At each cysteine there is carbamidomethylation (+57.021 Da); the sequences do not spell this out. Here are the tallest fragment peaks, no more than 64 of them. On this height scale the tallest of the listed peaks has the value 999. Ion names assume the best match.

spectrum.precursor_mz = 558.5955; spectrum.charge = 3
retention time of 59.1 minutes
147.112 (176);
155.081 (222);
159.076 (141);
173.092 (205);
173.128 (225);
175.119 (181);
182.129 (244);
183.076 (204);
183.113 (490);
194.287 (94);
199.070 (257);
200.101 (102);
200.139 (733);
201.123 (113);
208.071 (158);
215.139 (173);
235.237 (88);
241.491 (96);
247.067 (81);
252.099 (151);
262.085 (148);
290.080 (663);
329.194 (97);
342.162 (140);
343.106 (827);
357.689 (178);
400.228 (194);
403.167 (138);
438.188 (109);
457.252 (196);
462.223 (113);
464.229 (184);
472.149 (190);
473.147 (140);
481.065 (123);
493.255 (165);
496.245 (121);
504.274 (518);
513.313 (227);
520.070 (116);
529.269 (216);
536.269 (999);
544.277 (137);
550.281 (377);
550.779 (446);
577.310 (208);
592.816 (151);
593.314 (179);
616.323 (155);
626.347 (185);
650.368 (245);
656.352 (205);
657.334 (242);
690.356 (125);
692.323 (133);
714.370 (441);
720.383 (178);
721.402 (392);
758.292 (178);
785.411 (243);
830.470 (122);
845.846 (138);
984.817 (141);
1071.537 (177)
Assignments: 173.09 is a2, 175.12 is y1, 183.08 is b2-H2O, 329.19 is y3-CH4SO, 343.11 is b3-H2O, 357.69 is y6++, 400.23 is y4-CH4SO, 403.17 is int. CEI, 464.23 is y4, 472.15 is b4-H2O, 504.27 is y10-CH4SO++, 513.31 is y5-CH4SO, 536.27 is y10++, 577.31 is y5, 592.82 is y11++, 593.31 is y11++ isotope, 657.33 is y12++, 714.37 is y6, 785.41 is y7, 1071.54 is y10
Candidate: EACEISAQAHLAAM[Oxidation]R
Match confidence: 0.99
Modifications: oxidation on M14; Monoisotopic mass: 1672.7661 Da; Intensity explained: 39%; Measured neutral mass: 1672.765 Da

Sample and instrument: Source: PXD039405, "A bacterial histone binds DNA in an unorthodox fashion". The sample: organism: Bdellovibrio bacteriovorus; material: cells; extract: whole cell extract; method: Q Exactive, HCD, 120 min gradient. Digestion protease: trypsin. Note that fragmentation was by HCD.